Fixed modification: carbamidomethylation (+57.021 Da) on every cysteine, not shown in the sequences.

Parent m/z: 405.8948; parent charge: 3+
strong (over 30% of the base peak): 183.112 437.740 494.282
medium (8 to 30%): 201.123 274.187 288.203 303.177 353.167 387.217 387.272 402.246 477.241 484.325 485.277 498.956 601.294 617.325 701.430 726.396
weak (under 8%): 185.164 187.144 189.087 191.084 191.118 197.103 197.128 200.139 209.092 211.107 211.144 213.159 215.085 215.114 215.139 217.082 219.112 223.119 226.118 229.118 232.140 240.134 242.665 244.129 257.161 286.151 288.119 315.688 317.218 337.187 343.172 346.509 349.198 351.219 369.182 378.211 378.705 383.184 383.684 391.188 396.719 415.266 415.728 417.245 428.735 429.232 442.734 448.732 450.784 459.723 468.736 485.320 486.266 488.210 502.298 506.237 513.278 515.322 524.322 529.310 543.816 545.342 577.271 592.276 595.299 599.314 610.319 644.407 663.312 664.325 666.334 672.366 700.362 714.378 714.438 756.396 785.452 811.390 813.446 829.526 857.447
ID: EVLTRDDLVR (prob. 99%)
Modified residues: none | Mass error: +0.6 ppm | Explained intensity: 48% | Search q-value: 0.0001 | Protein match: Mitochondrial respiratory chain complexes assembly protein rca1-like protein (CTHT_0029080, G0S820) | Location: 883-892 | Organism: Chaetomium thermophilum | Precursor neutral mass: 1214.663 Da | Order taken from the database: V9-R10
Peak annotations: 274.187 y2, 387.272 y3, 502.298 y4, 617.325 y5, 387.217 y6²⁺, 437.740 y7²⁺, 494.282 y8²⁺, 543.816 y9²⁺, 229.118 b2, 714.378 b6, 257.161 y2-NH3, 485.277 y4-NH3, 599.314 y5-H2O, 756.396 y6-NH3, 378.211 y6-H2O²⁺, 378.705 y6-NH3²⁺, 857.447 y7-NH3, 428.735 y7-H2O²⁺, 429.232 y7-NH3²⁺, 211.107 b2-H2O, 811.390 b7-H2O, 201.123 a2, 185.164 internal VL-CO, 187.144 internal LT-CO, 197.128 internal LT-H2O, 213.159 internal VL, 215.139 internal LT, 486.266 internal LTRD, 488.210 internal TRDD

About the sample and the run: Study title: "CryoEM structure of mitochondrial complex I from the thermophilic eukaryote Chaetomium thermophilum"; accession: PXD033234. The sample analysed here came from Thermochaetoides thermophila. The sample: material: purified mitochondrial complex I. Enzymatic digestion was performed using trypsin. Instrument = Orbitrap Fusion Lumos; fragmentation = HCD.